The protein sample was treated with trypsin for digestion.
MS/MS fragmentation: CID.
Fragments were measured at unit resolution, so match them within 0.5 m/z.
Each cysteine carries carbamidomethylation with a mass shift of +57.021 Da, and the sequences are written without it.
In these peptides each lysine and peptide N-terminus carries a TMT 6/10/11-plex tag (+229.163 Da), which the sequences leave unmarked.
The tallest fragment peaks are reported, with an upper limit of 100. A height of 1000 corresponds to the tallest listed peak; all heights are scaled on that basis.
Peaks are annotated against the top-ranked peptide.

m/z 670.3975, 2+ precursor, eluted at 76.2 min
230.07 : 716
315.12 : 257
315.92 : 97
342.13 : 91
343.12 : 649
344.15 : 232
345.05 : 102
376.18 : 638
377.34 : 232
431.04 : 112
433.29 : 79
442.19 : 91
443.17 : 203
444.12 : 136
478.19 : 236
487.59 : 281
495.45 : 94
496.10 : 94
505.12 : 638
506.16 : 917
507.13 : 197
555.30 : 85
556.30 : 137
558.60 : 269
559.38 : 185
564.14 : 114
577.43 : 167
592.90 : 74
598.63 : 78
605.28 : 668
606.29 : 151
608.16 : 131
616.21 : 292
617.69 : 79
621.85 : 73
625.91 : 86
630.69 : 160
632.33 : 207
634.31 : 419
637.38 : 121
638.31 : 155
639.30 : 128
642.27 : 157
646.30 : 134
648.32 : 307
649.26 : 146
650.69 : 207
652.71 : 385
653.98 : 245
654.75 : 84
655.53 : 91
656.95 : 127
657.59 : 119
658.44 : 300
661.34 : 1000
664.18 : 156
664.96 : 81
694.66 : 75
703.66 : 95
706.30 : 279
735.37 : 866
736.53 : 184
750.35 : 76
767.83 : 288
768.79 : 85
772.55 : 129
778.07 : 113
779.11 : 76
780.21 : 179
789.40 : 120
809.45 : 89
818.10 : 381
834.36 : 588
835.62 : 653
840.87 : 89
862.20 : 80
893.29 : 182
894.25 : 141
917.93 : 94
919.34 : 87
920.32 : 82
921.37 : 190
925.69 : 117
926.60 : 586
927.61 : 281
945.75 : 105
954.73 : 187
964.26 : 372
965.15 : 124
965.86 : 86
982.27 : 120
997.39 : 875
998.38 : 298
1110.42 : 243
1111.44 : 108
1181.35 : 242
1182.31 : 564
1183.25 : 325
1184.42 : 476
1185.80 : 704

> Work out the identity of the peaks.
376.18: y1+ +K
505.12: y2+ +E
634.31: y3+ +E
735.37: y4+ +T
834.36: y5+ +V
997.39: y6+ +Y
343.12: b1+ +L
506.16: b2+ +Y
605.28: b3+ +V
706.30: b4+ +T
835.62: b5+ +E
964.26: b6+ +E
616.21: y3-H2O+
315.12: a1+
478.19: a2+
661.34: parent-H2O++
377.34: y1+ iso1
507.13: b2+ iso1
606.29: b3+ iso1
736.53: y4+ iso1
965.15: b6+ iso1
998.38: y6+ iso1

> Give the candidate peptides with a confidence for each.
LYVTEEK (secure)

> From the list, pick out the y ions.
y1, y2, y3, y4, y5 and y6.

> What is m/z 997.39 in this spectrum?
m/z 997.39 is y6+: the last 6 residues (YVTEEK), charge 1+.

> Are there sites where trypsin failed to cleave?
No site was missed.